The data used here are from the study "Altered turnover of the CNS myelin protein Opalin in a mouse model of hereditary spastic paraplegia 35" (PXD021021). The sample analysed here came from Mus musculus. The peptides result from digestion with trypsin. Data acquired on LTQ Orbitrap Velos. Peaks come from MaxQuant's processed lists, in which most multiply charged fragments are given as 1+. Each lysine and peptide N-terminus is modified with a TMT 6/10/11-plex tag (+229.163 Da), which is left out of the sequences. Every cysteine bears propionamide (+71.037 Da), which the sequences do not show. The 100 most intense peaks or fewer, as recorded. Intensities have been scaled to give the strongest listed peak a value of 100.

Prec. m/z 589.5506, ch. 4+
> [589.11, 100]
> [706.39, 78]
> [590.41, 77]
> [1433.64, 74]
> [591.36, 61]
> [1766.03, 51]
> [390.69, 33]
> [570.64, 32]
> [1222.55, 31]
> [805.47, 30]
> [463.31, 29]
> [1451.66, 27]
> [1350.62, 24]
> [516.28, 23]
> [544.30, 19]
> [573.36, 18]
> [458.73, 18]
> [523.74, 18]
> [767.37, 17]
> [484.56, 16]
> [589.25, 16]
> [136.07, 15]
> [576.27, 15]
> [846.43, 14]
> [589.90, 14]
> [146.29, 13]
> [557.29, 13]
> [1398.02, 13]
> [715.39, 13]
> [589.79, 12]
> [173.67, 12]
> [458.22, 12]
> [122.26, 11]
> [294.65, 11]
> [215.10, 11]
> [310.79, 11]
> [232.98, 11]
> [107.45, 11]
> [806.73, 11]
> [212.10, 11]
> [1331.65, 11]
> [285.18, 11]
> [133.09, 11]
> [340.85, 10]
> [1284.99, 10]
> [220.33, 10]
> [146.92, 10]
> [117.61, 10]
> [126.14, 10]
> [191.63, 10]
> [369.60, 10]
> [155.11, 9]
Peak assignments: 463.31 y2, 591.36 y4, 706.39 y5, 805.47 y6, 846.43 b6, 576.27 b8 2+, 1222.55 b9, 1350.62 b10, 1451.66 b11, 573.36 y4-H2O, 1433.64 b11-H2O, 136.07 Imm-Y, 126.14 tag reporter
Proposed peptides:
- HGGTYTCMAQTVVDGASK, 0.99
Modifications: only the fixed ones | Chemical formula: C94[13C]8H165N25[15N]2O32S2 | Error: -1.3 ppm | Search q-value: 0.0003 | Protein's organism: Mus musculus | Residues the ladder does not order: H1-T6, C7-M8, G15-A16, S17-K18